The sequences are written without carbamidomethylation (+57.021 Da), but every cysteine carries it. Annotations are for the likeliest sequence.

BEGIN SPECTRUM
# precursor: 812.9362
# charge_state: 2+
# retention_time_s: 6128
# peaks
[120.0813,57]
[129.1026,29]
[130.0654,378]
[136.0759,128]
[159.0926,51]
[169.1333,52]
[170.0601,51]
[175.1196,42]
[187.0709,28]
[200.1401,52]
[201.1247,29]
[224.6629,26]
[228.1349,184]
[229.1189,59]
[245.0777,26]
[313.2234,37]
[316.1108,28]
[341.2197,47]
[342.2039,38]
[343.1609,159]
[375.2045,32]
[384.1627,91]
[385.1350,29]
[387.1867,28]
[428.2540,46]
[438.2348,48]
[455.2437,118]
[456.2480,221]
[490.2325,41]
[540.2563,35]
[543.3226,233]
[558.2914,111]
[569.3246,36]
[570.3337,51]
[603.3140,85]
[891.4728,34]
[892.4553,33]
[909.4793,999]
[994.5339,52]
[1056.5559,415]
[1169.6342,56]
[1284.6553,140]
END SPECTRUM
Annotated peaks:
  175.1196 y1
  543.3226 y5
  909.4793 y9
  455.2437 y9^2+
  1056.5559 y10
  1169.6342 y11
  1284.6553 y12
  228.1349 b3
  341.2197 b4
  456.2480 b5
  569.3246 b6
  891.4728 y9-H2O
  892.4553 y9-NH3
  438.2348 b5-H2O
  200.1401 a3
  313.2234 a4
  428.2540 a5
  201.1247 internal ID-CO
  229.1189 internal ID
  342.2039 internal IID
  120.0813 imm. F
Candidate sequences:
1. GGIIDIFPPGDTGPIR, fairly high, 90%
Molecular formula: C74H117N19O22
Calculated monoisotopic mass: 1623.8621 Da
Error: -2.6 ppm
Bond coverage: 7 of 15
From protein: Transcription-repair-coupling factor (mfd, A1B8N3)
Residues: 160-175
Protein's organism: Paracoccus denitrificans
Precursor neutral mass: 1623.858 Da
Residues the ladder does not order: G1-I3, P8-D11, T12-I15

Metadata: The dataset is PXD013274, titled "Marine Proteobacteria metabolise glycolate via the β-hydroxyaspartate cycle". The sample was obtained from Paracoccus denitrificans PD1222. Sample conditions: strain: PD1222; material: cells; time: mid-exponential phase; extract: SDS lysate, tryptic peptides (SP3). Digested with trypsin. Mass spectrometer: Q Exactive.